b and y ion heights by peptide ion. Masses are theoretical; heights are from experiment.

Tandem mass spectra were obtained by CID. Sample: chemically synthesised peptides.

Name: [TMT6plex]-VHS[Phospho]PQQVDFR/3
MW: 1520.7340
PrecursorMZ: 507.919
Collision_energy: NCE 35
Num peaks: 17
175.119 2 y1+
268.645 2 y4++
317.152 2 b3++
322.187 72 y2+
429.707 10 b5++
437.214 4 y3+
445.230 22 y7++
466.298 5 b2+
493.737 17 b6++
528.729 1 y8++
536.283 10 y4+
543.271 11 b7++
600.784 100 b8++
664.341 9 y5+
674.318 7 b9++
858.407 2 b5+
889.453 1 y7+

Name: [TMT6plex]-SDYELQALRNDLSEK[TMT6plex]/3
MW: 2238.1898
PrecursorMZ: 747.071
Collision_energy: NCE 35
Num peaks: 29
317.202 4 b1+
376.276 17 y1+
432.229 36 b2+
505.318 8 y2+
545.806 3 y7++
592.350 19 y3+
595.292 5 b3+
602.348 4 y8++
637.867 6 y9++
653.354 15 b9++
701.896 4 y10++
705.434 64 y4+
710.375 7 b10++
724.335 33 b4+
758.438 36 y11++
767.889 100 b11++
820.461 8 y5+
822.960 4 y12++
824.431 7 b12++
837.419 8 b5+
867.947 4 b13++
904.491 68 y13++
932.468 21 b14++
934.504 15 y6+
962.005 11 y14++
965.478 10 b6+
1036.515 9 b7+
1149.599 4 b8+
1534.770 1 b11+

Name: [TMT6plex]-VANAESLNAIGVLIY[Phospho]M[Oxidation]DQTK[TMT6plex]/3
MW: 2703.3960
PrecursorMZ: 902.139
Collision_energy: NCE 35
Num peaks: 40
303.195 2 y3++
329.239 4 b1+
360.708 3 y4++
376.276 79 y1+
400.276 9 b2+
434.226 2 y5++
477.323 18 y2+
514.319 15 b3+
555.741 4 y6++
585.356 46 b4+
605.382 15 y3+
612.283 33 y7++
668.825 49 y8++
714.398 26 b5+
718.359 20 y9++
720.409 24 y4+
746.870 45 y10++
801.430 32 b6+
803.412 41 y11++
838.930 43 y12++
867.444 100 y5+
895.952 3 y13++
914.514 22 b7+
952.494 15 y14++
996.010 10 y15++
1028.557 16 b8+
1060.531 9 y16++
1096.050 3 y17++
1099.594 33 b9+
1110.474 75 y6+
1153.071 4 y18++
1188.590 10 y19++
1212.679 64 b10+
1223.558 44 y7+
1269.700 14 b11+
1336.642 25 y8+
1368.768 54 b12+
1481.853 14 b13+
1492.732 8 y10+
1594.937 9 b14+

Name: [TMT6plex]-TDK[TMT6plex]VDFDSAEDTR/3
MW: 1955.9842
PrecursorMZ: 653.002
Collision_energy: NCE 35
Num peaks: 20
276.167 39 y2+
391.194 2 y3+
402.255 3 b3++
446.245 9 b2+
451.789 3 b4++
509.303 43 b5++
582.837 3 b6++
591.273 2 y5+
640.350 24 b7++
678.305 11 y6+
683.866 3 b8++
719.385 4 b9++
756.381 10 y11++
783.906 6 b10++
793.332 2 y7+
841.420 100 b11++
891.944 3 b12++
902.571 6 b4+
940.401 15 y8+
1055.428 1 y9+

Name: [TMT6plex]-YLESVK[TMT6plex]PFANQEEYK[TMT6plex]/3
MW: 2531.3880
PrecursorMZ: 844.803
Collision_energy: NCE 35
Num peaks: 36
376.276 24 y1+
393.234 29 b1+
463.245 2 y5++
506.318 22 b2+
539.339 45 y2+
589.863 100 b6++
629.319 2 y8++
635.360 47 b3+
638.389 6 b7++
668.382 38 y3+
677.846 12 y9++
711.924 34 b8++
722.392 32 b4+
747.442 37 b9++
797.424 34 y4+
804.464 38 b10++
821.461 31 b5+
856.475 28 y10++
868.493 32 b11++
906.009 11 y11++
925.483 15 y5+
933.014 23 b12++
949.525 72 y12++
997.535 54 b13++
1014.046 39 y13++
1039.526 29 y6+
1070.588 61 y14++
1079.067 13 b14++
1110.563 20 y7+
1178.719 41 b6+
1257.631 5 y8+
1354.684 67 y9+
1422.840 2 b8+
1493.877 3 b9+
1607.920 2 b10+
1711.942 2 y10+